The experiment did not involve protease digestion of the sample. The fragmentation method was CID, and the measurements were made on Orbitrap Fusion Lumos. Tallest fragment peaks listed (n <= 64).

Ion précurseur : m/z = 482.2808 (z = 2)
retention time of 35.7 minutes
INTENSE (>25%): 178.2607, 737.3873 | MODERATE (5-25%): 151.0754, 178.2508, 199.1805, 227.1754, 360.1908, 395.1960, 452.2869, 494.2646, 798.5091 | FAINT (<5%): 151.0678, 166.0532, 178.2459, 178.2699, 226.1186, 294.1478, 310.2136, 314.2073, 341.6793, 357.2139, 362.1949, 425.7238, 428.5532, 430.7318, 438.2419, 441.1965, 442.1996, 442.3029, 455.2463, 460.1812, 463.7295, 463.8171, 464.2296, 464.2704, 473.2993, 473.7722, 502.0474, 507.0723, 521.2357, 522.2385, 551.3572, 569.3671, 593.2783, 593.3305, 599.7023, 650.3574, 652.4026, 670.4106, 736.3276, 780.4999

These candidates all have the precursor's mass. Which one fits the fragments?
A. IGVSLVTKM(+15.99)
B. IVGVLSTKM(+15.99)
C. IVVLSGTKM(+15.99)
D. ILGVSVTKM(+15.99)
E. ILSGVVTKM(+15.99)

ILSGVVTKM(+15.99) (E). Ion matches (b and y): 8 for A, 6 for B, 6 for C, 9 for D and 12 for E.

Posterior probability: 99%
Peaks accounted for:
737.3873 → y7
494.2646 → y4
227.1754 → b2
798.5091 → b8
199.1805 → a2
452.2869 → b5-H2O
395.1960 → y3
360.1908 → y7-H2O(2+)
569.3671 → b6
357.2139 → int. LSGV
650.3574 → y6
166.0532 → y1
780.4999 → b8-H2O
294.1478 → y2
551.3572 → b6-H2O
593.3305 → y5
473.7722 → prec-NH3(2+)
314.2073 → b3
652.4026 → b7-H2O
670.4106 → b7